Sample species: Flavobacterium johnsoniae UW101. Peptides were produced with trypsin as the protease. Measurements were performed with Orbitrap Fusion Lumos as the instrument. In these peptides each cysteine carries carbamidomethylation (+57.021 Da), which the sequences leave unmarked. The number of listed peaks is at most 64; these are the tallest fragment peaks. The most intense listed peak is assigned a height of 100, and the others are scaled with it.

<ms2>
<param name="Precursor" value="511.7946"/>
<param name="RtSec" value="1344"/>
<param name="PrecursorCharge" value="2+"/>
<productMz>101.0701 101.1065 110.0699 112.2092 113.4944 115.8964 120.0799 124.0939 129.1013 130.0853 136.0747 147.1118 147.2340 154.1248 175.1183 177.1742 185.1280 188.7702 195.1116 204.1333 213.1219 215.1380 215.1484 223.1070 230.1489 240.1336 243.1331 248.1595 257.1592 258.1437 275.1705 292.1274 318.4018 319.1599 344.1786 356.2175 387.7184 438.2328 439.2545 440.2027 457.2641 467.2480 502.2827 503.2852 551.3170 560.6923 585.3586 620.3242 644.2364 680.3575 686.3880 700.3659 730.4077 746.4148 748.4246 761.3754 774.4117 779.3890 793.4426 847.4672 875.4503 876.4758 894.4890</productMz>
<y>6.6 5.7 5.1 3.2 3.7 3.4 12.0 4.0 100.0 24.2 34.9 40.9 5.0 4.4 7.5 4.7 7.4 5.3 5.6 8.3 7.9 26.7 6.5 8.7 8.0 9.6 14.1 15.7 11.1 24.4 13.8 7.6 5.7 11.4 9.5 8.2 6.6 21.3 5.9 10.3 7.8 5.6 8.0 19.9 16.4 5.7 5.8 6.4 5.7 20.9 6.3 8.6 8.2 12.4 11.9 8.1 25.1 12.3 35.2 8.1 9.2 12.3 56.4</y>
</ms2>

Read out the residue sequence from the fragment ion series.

For the precursor at m/z 511.7946 in charge state 2+, the neutral mass is 1021.575 Da.

The y series is read from the C-terminus and starts from water plus a proton (19.018):
y1 147.1118: +128.0940 = K
y2 275.1705: +128.0587 = Q
y3 438.2328: +163.0623 = Y
y4 551.3170: +113.0842 = L/I
y5 680.3575: +129.0405 = E
y6 793.4426: +113.0851 = L/I
y7 894.4890: +101.0464 = T
Gap from the last y ion to MH+: 128.09 = K

The b ions, taken from the N-terminus, build up from a proton (1.007):
b2 230.1489: +229.1416 = maybe K + T; order not shown
b 585.3586: +355.2097 = an unread stretch
b 748.4246: +163.0660 = Y
b 876.4758: +128.0512 = Q
Beyond the last b ion, up to the whole peptide (MH+, less water): 128.10 = K

The match is the peptide KTLELYQK. Its calculated mass is 1021.581 Da. The mass differences alone cannot distinguish L from I.

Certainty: 0.99
Ion assignments: 147.1118 (y1), 275.1705 (y2), 438.2328 (y3), 551.3170 (y4), 680.3575 (y5), 793.4426 (y6), 894.4890 (y7), 230.1489 (b2), 585.3586 (b5), 748.4246 (b6), 876.4758 (b7), 129.1013 (y1-18), 130.0853 (y1-17), 257.1592 (y2-18), 258.1437 (y2-17), 213.1219 (b2-17), 730.4077 (b6-18), 101.1065 (a1), 503.2852 (parent-17^2), 215.1380 (internal TL), 243.1331 (internal LE), 292.1274 (internal YQ), 344.1786 (internal TLE), 356.2175 (internal LEL), 457.2641 (internal TLEL), 101.0701 (imm. Q), 136.0747 (imm. Y)